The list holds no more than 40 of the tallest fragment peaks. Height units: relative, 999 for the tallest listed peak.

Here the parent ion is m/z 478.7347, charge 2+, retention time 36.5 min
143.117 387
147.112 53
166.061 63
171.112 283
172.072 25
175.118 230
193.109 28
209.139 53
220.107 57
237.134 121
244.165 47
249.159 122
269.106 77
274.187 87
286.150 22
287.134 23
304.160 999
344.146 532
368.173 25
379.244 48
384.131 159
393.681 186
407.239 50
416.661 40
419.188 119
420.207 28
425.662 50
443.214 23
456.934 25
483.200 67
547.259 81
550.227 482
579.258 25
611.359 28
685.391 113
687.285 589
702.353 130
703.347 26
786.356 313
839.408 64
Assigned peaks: 143.117 a2 | 171.112 b2 | 175.118 y1 | 209.139 int. VH-28 | 237.134 int. VH | 269.106 int. HM | 286.150 y2-18 | 287.134 y2-17 | 304.160 y2 | 344.146 y5(2+) | 368.173 int. VHM | 379.244 a4 | 384.131 int. HMD | 393.681 y6(2+) | 407.239 b4 | 419.188 y3 | 443.214 y7(2+) | 483.200 int. VHMD | 550.227 y4 | 687.285 y5 | 786.356 y6
Peptide call: AVVHMDER 0.99
PTMs: none; Formula: C39H65N13O13S; Mass error: +0.3 ppm; Cleavages seen: 7 of 7; Species: Rattus norvegicus; Order not shown by the fragments: none

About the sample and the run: Species of origin: Rattus norvegicus. Sample details: material: beta cell line (insulinoma cells); extract: anti-FLAG co-immunoprecipitate, on-bead tryptic digest. Cleavage enzyme: trypsin. Fragmentation by HCD; spectra measured on Q Exactive.